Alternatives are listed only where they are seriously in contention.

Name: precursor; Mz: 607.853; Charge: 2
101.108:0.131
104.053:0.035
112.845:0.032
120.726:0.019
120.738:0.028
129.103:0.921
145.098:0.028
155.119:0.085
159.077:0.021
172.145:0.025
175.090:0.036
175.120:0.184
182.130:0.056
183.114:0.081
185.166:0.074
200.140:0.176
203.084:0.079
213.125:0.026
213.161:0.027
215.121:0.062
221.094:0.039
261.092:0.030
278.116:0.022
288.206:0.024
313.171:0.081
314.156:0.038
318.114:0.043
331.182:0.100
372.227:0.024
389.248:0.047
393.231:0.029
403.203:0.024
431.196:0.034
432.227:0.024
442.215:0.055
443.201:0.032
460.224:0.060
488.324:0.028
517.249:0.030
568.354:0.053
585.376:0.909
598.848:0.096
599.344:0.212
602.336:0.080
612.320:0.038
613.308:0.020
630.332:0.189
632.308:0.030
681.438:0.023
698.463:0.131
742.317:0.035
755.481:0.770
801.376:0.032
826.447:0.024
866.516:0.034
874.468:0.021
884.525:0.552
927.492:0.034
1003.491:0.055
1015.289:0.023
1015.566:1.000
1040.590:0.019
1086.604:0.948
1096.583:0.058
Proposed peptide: KAMEGLPVTIR, 0.99
Modified residues: none | Share of listed intensity explained: 78% | Precursor neutral mass: 1213.691 Da | Peptide ends: one end was not made by the enzyme | Order taken from the database: none
Matched peaks:
101.108: a(1)
104.053: M immonium
172.145: a(2)
175.120: y(1)
182.130: b(2)-18
183.114: b(2)-17
200.140: b(2)
261.092: int ME
288.206: y(2)
313.171: b(3)-18
314.156: b(3)-17
318.114: int MEG
331.182: b(3)
372.227: y(3)-17
389.248: y(3)
431.196: int MEGL
432.227: a(4)
442.215: b(4)-18
443.201: b(4)-17
460.224: b(4)
488.324: y(4)
517.249: b(5)
568.354: y(5)-17
585.376: y(5)
598.848: prec-18^2+
599.344: prec-17^2+
602.336: a(6)
612.320: b(6)-18
613.308: b(6)-17
630.332: b(6)
681.438: y(6)-17
698.463: y(6)
755.481: y(7)
826.447: b(8)
866.516: y(8)-18
884.525: y(8)
927.492: b(9)
1015.566: y(9)
1040.590: b(10)
1086.604: y(10)

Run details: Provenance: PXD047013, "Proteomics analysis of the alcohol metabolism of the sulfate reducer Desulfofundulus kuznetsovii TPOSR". Sample: Desulfofundulus sp. TPOSR. Experimental condition: strain: TPOSR (DSM 110707); genome: GCF_011393055.1; material: cells; treatment: methanol (20 mM) as electron donor; time: mid-exponential phase. Proteins were cut into peptides with trypsin. For these measurements the instrument was Orbitrap Exploris 480 and fragmentation was done by HCD.